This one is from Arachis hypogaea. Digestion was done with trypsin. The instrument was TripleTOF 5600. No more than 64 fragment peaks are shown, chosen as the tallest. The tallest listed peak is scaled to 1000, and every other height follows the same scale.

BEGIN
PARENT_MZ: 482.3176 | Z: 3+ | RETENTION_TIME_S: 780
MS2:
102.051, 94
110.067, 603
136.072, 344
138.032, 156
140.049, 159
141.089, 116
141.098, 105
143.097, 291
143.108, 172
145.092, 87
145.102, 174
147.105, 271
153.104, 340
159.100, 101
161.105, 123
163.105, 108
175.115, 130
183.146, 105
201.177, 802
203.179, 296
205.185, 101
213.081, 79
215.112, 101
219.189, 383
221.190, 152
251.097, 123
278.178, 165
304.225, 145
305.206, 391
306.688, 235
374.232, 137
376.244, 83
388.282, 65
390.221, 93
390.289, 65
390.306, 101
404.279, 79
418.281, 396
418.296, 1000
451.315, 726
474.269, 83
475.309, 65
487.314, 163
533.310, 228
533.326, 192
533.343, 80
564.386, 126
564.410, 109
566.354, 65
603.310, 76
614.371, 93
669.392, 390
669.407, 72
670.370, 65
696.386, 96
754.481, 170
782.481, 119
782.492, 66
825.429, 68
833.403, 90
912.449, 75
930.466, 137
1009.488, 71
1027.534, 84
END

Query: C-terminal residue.
Lysine (K).

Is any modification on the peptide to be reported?
Yes, the peptide has an iTRAQ 8-plex tag on the N-terminus and an iTRAQ 8-plex tag on K8.

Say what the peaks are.
b2^2 278.178
b3^2 306.688
a1 390.306
b1 418.296
y1 451.315
y2 564.410
b4 669.392
a5 754.481
b5 782.481

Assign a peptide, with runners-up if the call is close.
(+304.21)-LHGGLVIK(+304.21), probability 99%

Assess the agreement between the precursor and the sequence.
Calculated m/z: 482.3202; error: -5.3 ppm.

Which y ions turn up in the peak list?
y1 and y2.